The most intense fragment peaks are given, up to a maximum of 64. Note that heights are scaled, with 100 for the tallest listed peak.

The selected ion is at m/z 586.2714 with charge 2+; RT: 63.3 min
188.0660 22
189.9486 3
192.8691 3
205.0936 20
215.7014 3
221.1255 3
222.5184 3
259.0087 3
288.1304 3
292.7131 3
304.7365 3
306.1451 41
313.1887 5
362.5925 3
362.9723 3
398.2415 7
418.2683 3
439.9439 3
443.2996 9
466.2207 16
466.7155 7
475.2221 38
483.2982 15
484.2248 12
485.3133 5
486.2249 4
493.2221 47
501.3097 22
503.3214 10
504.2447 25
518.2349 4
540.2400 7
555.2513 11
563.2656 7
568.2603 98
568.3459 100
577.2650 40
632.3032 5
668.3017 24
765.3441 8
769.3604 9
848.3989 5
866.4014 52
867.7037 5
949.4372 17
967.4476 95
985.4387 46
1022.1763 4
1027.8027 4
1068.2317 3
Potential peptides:
- SVSEHQPTTW	very strong, 99%
Modified residues: none | Molecular formula: C51H74N14O18 | Calculated mass: 1170.5306 Da | Observed mass: 1170.528 Da | Order taken from the database: S1-V2, S3-E4
Fragment assignments:
| m/z | ion |
|---|---|
| 205.0936 | y1 |
| 288.1304 | y2-18 |
| 306.1451 | y2 |
| 475.2221 | b9-18(2+) |
| 484.2248 | b9(2+) |
| 493.2221 | y8(2+) |
| 504.2447 | y4 |
| 540.2400 | b5 |
| 577.2650 | precursor-18(2+) |
| 632.3032 | y5 |
| 668.3017 | b6 |
| 765.3441 | b7 |
| 769.3604 | y6 |
| 848.3989 | b8-18 |
| 866.4014 | b8 |
| 949.4372 | b9-18 |
| 967.4476 | b9 |
| 985.4387 | y8 |

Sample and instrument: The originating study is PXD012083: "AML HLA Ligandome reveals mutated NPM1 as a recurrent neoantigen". This one is from Homo sapiens. Sample details: material: peripheral blood mononuclear cells; clinical group: acute myeloid leukemia; extract: HLA-bound peptides (immunoprecipitation). Digestion enzyme: none used. Fragmented by CID.